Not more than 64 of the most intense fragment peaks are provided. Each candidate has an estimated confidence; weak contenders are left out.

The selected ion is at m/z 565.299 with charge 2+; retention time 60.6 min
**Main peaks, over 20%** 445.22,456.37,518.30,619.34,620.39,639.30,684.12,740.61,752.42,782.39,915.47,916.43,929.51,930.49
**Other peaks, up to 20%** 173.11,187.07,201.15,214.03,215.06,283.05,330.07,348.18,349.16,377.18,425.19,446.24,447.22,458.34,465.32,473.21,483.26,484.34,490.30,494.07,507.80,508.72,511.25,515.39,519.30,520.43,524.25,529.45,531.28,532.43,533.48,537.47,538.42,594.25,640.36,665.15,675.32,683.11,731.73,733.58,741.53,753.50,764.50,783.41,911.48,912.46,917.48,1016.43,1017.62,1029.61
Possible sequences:
  ISFYTAVNSK [0.99]
Mods: none | Calculated mass: 1128.5815 Da | Share of listed intensity explained: 40% | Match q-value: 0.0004 | Source protein: P146 adhesin like-protein, p97 paralog (p146, Q5ZZM3) | Species: Mesomycoplasma hyopneumoniae
Peak annotations: a(2) (173.11), b(2) (201.15), b(3)-H2O or y(3)-H2O (330.07), y(3) or b(3) (348.18), y(4) (447.22), y(8)-H2O^2 (456.37), y(8)^2 (465.32), a(4) (483.26), b(4) (511.25), y(5) (518.30), b(5)-H2O (594.25), y(6) (619.34), y(6) M+1 (620.39), y(7) (782.39), y(7) M+1 (783.41), y(8)-H2O (911.48), y(8)-NH3 (912.46), y(8) (929.51), y(8) M+1 (930.49), y(9) (1016.43), y(9) M+1 (1017.62)

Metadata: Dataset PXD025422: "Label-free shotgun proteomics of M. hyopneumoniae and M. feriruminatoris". The study covers Mesomycoplasma hyopneumoniae 232 and Mycoplasma feriruminatoris. Protease used: trypsin. MS/MS on LTQ Orbitrap Velos, fragmentation by CID. MS2 resolution: low (0.5 m/z tolerance).